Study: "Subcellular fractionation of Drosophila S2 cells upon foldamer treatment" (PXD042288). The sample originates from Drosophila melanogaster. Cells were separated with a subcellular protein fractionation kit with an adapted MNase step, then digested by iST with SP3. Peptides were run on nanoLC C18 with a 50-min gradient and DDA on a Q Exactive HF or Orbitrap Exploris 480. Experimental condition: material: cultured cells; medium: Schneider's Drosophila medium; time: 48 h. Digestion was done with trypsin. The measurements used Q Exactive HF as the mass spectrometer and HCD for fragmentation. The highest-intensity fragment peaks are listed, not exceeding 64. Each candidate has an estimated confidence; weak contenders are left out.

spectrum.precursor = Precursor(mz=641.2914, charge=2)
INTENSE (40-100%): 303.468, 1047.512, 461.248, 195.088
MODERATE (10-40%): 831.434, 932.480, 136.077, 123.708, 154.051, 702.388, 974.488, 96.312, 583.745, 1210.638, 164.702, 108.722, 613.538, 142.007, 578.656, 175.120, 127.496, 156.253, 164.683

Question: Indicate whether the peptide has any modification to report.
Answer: Yes, oxidation on M2.

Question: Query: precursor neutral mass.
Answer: It is 1280.568 Da, since (m/z − 1.00728) × 2 gives that value.

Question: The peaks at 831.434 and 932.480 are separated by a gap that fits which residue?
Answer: The spacing of 101.046 matches threonine (T), whose residue mass is 101.048.

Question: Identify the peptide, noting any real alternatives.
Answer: SM(+15.99)DTEQLGTGAR [near certain]

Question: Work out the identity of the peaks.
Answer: y1 = 175.120, y5 = 461.248, y7 = 702.388, y8 = 831.434, y9 = 932.480, y10 = 1047.512

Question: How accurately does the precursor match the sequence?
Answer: We calculate m/z 641.2906, so the error is +1.2 ppm.

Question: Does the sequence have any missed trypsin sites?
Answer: Count: 0.

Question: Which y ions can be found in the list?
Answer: y1, y5, y7, y8, y9 and y10.

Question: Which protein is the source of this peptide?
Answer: Uncharacterized protein, isoform B (Dmel\CG7737, A0A0B4LET0), residues 452 to 463.